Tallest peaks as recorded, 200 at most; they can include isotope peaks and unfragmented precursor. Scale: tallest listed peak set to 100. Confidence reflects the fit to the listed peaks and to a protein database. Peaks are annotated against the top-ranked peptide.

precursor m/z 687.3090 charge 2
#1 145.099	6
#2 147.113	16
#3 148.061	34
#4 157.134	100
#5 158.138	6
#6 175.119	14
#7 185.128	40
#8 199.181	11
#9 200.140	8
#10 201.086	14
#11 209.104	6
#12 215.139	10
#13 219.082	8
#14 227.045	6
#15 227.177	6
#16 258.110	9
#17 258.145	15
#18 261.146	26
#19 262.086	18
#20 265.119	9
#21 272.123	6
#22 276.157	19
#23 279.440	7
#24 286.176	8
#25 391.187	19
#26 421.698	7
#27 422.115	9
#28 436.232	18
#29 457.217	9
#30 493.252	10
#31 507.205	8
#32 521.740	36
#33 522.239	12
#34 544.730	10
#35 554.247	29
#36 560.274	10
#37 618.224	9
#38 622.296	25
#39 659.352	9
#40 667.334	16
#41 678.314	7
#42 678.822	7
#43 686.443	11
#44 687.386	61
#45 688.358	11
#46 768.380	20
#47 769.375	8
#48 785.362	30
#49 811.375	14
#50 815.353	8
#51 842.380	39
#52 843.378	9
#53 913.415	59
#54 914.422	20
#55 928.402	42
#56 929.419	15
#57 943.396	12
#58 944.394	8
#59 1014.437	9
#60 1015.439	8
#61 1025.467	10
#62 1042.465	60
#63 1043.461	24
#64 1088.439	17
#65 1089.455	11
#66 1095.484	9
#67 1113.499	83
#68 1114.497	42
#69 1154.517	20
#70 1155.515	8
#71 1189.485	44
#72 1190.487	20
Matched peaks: 147.113 y1+, 276.157 y2+, 391.187 y3+, 554.247 y4+, 667.334 y5+, 768.380 y6+, 928.402 y7+, 1088.439 y8+, 544.730 y8++, 1189.485 y9+, 185.128 b2+, 286.176 b3+, 258.145 y2-H2O+, 157.134 a2+, 678.314 p-H2O++, 422.115 int TC[Carbamidomethyl]C[Carbamidomethyl], 158.138 a2+ iso1, 678.822 p-H2O++ iso1, 1190.487 y9+ iso1
Best candidate: AITC[Carbamidomethyl]C[Carbamidomethyl]TLYDEK
Est. probability: 99%
Also possible: none in contention
Precursor mass error: +2.3 ppm
Backbone bonds with an ion: 9 of 10
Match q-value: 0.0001

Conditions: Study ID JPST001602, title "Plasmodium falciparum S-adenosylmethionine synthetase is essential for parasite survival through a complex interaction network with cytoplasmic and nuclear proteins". Sample details: organism: Plasmodium falciparum; strain: NF54; extract: streptavidin pull-down of biotinylated proteins; method: nanoLC-MS/MS Orbitrap Exploris 480 DDA positive mode. Cleaved with trypsin. Fragmentation mode: HCD.